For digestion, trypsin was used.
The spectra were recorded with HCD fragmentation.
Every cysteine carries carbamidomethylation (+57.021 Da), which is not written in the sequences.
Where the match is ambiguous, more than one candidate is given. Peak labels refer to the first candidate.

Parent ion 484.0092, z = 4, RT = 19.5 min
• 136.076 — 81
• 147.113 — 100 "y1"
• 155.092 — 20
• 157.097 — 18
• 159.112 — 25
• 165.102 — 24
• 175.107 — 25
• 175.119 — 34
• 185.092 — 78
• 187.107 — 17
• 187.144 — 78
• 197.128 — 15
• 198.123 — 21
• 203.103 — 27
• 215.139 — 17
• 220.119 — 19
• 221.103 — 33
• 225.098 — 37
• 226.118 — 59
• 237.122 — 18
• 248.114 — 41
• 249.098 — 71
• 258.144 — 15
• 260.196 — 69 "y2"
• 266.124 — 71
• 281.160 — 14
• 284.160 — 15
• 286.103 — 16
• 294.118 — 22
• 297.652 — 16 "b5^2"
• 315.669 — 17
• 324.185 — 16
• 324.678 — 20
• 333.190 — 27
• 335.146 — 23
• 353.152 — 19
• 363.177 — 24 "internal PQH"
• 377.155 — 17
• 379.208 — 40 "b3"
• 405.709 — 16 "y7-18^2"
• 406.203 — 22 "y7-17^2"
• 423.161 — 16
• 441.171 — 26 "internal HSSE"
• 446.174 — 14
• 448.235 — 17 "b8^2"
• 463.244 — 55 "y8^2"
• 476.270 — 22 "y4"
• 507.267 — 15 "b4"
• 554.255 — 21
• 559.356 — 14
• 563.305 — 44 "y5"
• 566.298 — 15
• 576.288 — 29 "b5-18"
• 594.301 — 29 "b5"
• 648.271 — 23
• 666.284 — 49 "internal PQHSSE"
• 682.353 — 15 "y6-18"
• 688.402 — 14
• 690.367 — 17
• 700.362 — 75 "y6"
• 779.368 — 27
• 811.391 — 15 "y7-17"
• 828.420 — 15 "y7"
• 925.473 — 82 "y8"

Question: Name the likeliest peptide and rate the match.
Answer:
1) LQHQSVTTLPQHSSEIK 0.99

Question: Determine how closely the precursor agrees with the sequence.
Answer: Compared with the calculated m/z (484.0089), the error amounts to +0.6 ppm.

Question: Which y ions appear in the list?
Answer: y1, y2, y4, y5, y6, y7 and y8.